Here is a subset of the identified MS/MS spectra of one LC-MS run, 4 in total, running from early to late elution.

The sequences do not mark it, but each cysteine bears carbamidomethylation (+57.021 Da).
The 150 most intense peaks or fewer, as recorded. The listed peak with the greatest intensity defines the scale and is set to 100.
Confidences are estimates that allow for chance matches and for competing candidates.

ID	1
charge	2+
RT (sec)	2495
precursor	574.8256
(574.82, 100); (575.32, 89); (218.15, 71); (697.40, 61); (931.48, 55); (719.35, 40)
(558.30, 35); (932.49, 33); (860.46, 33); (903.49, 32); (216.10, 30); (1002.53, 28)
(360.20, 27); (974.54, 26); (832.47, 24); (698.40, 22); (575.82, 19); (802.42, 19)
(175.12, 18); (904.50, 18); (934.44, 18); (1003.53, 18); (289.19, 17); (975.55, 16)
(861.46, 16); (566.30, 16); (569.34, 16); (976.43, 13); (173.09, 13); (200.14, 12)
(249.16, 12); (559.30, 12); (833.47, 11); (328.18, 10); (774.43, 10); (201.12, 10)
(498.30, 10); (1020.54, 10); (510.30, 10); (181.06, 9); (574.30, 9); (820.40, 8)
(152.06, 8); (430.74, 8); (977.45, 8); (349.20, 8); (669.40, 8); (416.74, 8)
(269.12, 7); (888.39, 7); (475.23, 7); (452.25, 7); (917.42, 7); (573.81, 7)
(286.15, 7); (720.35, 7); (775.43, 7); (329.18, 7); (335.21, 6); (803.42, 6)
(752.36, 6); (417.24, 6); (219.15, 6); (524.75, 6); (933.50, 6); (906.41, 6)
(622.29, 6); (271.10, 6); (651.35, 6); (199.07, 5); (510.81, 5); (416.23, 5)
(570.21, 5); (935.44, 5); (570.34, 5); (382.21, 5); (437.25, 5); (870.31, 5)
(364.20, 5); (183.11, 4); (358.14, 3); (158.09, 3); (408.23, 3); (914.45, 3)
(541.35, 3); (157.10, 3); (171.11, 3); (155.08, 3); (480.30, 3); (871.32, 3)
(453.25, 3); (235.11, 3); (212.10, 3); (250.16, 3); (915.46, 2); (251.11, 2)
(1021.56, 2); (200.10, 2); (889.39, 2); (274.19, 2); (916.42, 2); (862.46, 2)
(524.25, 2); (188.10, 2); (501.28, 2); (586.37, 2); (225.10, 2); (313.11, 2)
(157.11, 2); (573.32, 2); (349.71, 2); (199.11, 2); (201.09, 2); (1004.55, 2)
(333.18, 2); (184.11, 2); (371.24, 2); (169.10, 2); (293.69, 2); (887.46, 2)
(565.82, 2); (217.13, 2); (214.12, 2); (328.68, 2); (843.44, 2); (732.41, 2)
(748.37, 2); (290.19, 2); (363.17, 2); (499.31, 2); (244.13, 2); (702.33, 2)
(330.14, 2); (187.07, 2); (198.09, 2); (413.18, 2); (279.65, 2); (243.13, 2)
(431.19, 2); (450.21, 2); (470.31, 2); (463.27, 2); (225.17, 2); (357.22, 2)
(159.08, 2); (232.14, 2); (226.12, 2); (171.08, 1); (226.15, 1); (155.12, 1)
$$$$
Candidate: ERLVAQYAAK, 0.99
Formula: C51H85N15O15; Monoisotopic mass: 1147.6350 Da; Protein match: Small ribosomal subunit protein uS14 (rpsN, Q5LW45); Taxon: Ruegeria pomeroyi
Fragment matches:
- 200.14: y2-H2O
- 201.12: y2-NH3
- 218.15: y2
- 219.15: y2 M+1
- 269.12: b2-NH3
- 286.15: b2
- 289.19: y3
- 290.19: y3 M+1
- 349.20: b6^2
- 349.71: b6^2 M+1
- 371.24: a3
- 382.21: b3-NH3
- 430.74: b7^2
- 452.25: y4
- 453.25: y4 M+1
- 470.31: a4
- 480.30: b4-H2O
- 498.30: b4
- 499.31: b4 M+1
- 510.30: y9^2
- 510.81: y9^2 M+1
- 565.82: precursor-H2O^2
- 569.34: b5
- 570.34: b5 M+1
- 574.82: precursor^2
- 575.32: precursor^2 M+1
- 575.82: precursor^2 M+2
- 651.35: y6
- 669.40: a6
- 697.40: b6
- 698.40: b6 M+1
- 832.47: a7
- 833.47: a7 M+1
- 843.44: b7-NH3
- 860.46: b7
- 861.46: b7 M+1
- 862.46: b7 M+2
- 974.54: a9
- 975.55: a9 M+1
- 1002.53: b9
- 1003.53: b9 M+1
Apparently also in the isolation window: SQNTPFDGQR [z=2] - y1 175.12, b2 216.10, b3 330.14, y3 360.20, b4 431.19, y4 475.23, y5 622.29, y6 719.35, y7 820.40, y8 934.44

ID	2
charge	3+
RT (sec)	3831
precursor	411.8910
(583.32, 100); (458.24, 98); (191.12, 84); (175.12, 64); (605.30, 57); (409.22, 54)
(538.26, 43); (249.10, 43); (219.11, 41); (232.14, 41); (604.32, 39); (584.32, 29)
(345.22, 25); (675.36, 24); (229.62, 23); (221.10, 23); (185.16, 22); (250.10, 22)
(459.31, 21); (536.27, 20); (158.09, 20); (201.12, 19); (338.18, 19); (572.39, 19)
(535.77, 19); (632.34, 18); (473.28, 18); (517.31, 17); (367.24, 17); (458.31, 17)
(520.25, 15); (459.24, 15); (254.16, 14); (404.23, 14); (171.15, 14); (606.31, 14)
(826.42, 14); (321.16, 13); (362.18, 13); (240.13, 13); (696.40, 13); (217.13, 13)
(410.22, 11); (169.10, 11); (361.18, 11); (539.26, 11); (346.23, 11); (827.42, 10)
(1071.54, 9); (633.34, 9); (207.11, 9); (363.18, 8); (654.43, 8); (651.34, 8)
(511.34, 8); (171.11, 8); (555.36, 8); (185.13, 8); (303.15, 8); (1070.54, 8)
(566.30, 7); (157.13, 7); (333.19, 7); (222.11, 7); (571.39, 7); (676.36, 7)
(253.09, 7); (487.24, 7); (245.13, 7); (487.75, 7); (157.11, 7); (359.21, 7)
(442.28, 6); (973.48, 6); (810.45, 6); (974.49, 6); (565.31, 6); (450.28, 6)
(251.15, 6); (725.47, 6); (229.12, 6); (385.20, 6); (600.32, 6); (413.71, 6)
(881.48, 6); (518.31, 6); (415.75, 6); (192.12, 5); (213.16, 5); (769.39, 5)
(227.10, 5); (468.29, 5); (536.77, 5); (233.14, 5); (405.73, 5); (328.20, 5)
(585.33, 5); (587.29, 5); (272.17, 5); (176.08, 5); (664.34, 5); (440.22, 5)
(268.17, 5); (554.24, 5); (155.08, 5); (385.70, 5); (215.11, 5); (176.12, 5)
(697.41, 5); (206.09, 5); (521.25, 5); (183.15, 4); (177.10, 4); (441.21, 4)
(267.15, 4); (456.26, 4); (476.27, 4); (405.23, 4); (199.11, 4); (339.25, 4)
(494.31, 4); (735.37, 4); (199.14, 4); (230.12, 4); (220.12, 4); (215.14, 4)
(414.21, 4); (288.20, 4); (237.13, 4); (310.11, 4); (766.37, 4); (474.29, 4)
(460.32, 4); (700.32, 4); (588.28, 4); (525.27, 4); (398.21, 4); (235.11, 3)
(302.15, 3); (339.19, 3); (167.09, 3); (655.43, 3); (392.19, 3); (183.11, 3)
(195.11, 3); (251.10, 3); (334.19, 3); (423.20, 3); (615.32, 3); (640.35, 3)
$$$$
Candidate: RPITDLEAYR, 0.99
Formula: C54H88N16O17; Monoisotopic mass: 1232.6513 Da; Protein match: Malate dehydrogenase (SPO2932, Q5LPB6); Taxon: Ruegeria pomeroyi
Fragment matches:
- 157.11: y1-H2O
- 158.09: y1-NH3
- 175.12: y1
- 176.12: y1 M+1
- 237.13: b2-NH3
- 254.16: b2
- 321.16: y2-NH3
- 338.18: y2
- 339.19: y2 M+1
- 339.25: a3
- 367.24: b3
- 392.19: y3-NH3
- 404.23: b7-H2O^2
- 409.22: y3
- 410.22: y3 M+1
- 450.28: b4-H2O
- 468.29: b4
- 520.25: y4-H2O
- 521.25: y4-H2O M+1
- 538.26: y4
- 539.26: y4 M+1
- 565.31: b5-H2O
- 566.30: b5-NH3
- 583.32: b5
- 584.32: b5 M+1
- 585.33: b5 M+2
- 651.34: y5
- 696.40: b6
- 697.41: b6 M+1
- 766.37: y6
Apparently also in the isolation window: IVVEKPFGHDLASAR [z=4] - b2 213.16, y3 333.19, y5 517.31, y6 632.34, y7 769.39, y8 826.42, y9 973.48, y10 1070.54

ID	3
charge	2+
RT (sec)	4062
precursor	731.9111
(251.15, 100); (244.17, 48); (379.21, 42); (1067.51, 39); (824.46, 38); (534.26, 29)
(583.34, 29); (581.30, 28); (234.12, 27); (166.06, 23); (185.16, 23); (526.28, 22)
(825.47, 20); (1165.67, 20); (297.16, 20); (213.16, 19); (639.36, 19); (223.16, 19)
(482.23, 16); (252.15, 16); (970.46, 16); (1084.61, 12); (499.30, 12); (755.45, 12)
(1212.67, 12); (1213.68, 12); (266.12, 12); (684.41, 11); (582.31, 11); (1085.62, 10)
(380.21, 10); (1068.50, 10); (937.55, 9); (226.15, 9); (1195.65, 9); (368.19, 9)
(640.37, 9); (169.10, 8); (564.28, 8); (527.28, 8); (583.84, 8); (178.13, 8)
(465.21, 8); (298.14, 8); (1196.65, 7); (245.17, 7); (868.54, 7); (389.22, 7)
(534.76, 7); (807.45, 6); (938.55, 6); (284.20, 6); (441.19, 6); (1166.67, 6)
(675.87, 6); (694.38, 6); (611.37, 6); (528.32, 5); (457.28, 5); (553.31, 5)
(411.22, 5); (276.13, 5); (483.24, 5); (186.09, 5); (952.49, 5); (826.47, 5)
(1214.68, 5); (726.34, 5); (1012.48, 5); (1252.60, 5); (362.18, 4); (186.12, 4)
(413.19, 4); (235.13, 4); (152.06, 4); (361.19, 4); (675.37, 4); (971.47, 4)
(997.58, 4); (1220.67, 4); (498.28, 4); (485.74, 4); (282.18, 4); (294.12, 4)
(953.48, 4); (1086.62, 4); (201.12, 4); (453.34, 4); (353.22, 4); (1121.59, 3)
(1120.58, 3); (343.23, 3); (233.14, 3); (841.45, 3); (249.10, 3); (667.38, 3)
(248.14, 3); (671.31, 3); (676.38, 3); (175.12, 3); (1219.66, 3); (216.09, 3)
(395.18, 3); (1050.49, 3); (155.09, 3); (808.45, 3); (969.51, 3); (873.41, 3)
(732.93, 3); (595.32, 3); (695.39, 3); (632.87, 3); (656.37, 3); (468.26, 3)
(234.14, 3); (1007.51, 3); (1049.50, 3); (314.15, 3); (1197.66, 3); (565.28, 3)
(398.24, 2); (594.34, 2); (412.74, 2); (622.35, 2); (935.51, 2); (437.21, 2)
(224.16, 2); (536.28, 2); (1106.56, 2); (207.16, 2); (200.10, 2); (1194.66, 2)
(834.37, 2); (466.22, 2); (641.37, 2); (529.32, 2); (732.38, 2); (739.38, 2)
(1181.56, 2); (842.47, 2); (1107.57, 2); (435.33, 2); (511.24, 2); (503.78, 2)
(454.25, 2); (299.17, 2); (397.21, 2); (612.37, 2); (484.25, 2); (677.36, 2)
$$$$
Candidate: LHQFLPAQANVPK, 0.99
Formula: C68H107N19O17; Monoisotopic mass: 1461.8092 Da; Protein match: TRAP dicarboxylate transporter, DctP subunit (SPO3693, Q5LM71); Taxon: Ruegeria pomeroyi
Fragment matches:
- 223.16: a2
- 224.16: a2 M+1
- 226.15: y2-H2O
- 233.14: b2-H2O
- 244.17: y2
- 245.17: y2 M+1
- 251.15: b2
- 252.15: b2 M+1
- 282.18: int. LPA
- 297.16: int. PAQ
- 314.15: int. QAN
- 343.23: y3
- 361.19: b3-H2O
- 362.18: b3-NH3
- 368.19: int. PAQA
- 379.21: b3
- 380.21: b3 M+1
- 389.22: int. QFL
- 412.74: y8^2
- 457.28: y4
- 468.26: b8^2
- 482.23: int. PAQAN
- 483.24: int. PAQAN M+1
- 484.25: int. PAQAN M+2
- 498.28: a4
- 503.78: b9^2
- 526.28: b4
- 527.28: b4 M+1
- 581.30: int. PAQANV
- 582.31: int. PAQANV M+1
- 611.37: a5
- 612.37: a5 M+1
- 639.36: b5
- 640.37: b5 M+1
- 641.37: b5 M+2
- 656.37: y6
- 675.37: y12^2
- 675.87: y12^2 M+1
- 676.38: y12^2 M+2
- 807.45: b7
- 808.45: b7 M+1
- 824.46: y8
- 825.47: y8 M+1
- 826.47: y8 M+2
- 935.51: b8
- 937.55: y9
- 938.55: y9 M+1
- 1084.61: y10
- 1085.62: y10 M+1
- 1086.62: y10 M+2
- 1120.58: b10
- 1121.59: b10 M+1
- 1195.65: y11-NH3
- 1196.65: y11-NH3 M+1
- 1212.67: y11
- 1213.68: y11 M+1
- 1214.68: y11 M+2
- 1219.66: b11
- 1220.67: b11 M+1

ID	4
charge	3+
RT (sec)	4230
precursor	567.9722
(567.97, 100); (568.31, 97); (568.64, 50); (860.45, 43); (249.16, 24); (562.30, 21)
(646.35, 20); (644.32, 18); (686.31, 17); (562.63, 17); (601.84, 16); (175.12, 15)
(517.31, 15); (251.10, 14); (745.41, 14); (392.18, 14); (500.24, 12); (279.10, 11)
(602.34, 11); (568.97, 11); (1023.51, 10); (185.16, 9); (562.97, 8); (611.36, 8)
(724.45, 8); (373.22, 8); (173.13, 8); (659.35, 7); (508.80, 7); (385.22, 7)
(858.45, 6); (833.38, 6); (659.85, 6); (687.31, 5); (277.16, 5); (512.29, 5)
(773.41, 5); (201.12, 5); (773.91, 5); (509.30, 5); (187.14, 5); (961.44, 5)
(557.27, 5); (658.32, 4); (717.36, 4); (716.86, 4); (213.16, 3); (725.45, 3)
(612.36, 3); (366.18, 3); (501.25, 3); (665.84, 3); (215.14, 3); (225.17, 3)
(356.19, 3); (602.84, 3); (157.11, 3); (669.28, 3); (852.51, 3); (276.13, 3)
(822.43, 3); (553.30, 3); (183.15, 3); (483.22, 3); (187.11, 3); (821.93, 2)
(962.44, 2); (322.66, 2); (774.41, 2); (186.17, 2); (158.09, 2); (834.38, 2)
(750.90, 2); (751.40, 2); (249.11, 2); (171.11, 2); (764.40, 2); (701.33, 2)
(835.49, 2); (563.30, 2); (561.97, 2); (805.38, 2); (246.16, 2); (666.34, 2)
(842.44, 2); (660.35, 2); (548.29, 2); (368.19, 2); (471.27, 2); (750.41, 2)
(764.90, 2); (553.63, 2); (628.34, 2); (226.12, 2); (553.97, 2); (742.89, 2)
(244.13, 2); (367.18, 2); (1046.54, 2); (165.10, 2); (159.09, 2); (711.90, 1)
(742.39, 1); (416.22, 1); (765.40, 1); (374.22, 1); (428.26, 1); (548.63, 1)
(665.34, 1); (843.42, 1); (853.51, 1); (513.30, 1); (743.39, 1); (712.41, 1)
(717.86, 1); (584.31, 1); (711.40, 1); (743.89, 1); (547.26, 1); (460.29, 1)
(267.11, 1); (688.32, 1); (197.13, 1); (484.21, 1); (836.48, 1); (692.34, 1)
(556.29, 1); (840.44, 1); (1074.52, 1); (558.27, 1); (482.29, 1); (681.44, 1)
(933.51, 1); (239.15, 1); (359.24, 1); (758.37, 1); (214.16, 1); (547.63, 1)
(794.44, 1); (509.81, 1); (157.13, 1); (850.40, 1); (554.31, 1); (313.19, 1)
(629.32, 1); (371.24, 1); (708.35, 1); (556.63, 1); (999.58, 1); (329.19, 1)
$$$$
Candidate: RIDDGEFQLVRPTR, 0.99
Formula: C73H120N24O23; Monoisotopic mass: 1700.8958 Da; Protein match: AAA+ ATPase domain-containing protein (SPOA0124, Q5LLA2); Taxon: Ruegeria pomeroyi
Fragment matches:
- 157.11: y1-H2O
- 158.09: y1-NH3
- 175.12: y1
- 356.19: y3-NH3
- 368.19: b3-NH3
- 371.24: y6^2
- 373.22: y3
- 374.22: y3 M+1
- 385.22: b3
- 483.22: b4-NH3
- 500.24: b4
- 501.25: b4 M+1
- 508.80: y8^2
- 509.30: y8^2 M+1
- 509.81: y8^2 M+2
- 512.29: y4-NH3
- 513.30: y4-NH3 M+1
- 557.27: b5
- 558.27: b5 M+1
- 561.97: precursor-H2O^3
- 562.30: precursor-NH3^3
- 562.63: precursor-NH3^3 M+1
- 562.97: precursor-NH3^3 M+2
- 563.30: precursor-NH3^3 M+3
- 567.97: precursor^3
- 568.31: precursor^3 M+1
- 568.64: precursor^3 M+2
- 568.97: precursor^3 M+3
- 601.84: y10^2
- 602.34: y10^2 M+1
- 602.84: y10^2 M+2
- 611.36: y5-NH3
- 612.36: y5-NH3 M+1
- 658.32: a6
- 659.35: y11^2
- 659.85: y11^2 M+1
- 660.35: y11^2 M+2
- 669.28: b6-NH3
- 686.31: b6
- 687.31: b6 M+1
- 688.32: b6 M+2
- 708.35: y12-NH3^2
- 716.86: y12^2
- 717.36: y12^2 M+1
- 717.86: y12^2 M+2
- 724.45: y6-NH3
- 725.45: y6-NH3 M+1
- 764.40: b13^2
- 764.90: b13^2 M+1
- 773.41: y13^2
- 773.91: y13^2 M+1
- 774.41: y13^2 M+2
- 805.38: a7
- 833.38: b7
- 834.38: b7 M+1
- 852.51: y7-NH3
- 853.51: y7-NH3 M+1
- 961.44: b8
- 962.44: b8 M+1
- 999.58: y8-NH3
- 1074.52: b9
Apparently also in the isolation window: LYDVEGTIAR [z=2] - y2 246.16, b2 277.16, y3 359.24, b3 392.18, y4 460.29, y5 517.31, y6 646.35, y8 860.45, y9 1023.51

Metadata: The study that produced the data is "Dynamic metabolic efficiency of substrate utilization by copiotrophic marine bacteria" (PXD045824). Species in the dataset: Alteromonas macleodii and Ruegeria pomeroyi DSS-3. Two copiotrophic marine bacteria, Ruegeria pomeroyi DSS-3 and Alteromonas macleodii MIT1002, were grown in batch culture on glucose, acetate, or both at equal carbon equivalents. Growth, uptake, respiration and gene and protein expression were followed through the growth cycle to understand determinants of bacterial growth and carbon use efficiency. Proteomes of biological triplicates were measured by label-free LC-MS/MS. Sample details: strain: DSS-3; material: cells; medium: glucose + acetate. Proteins were subjected to digestion with trypsin. Recorded on Orbitrap Fusion.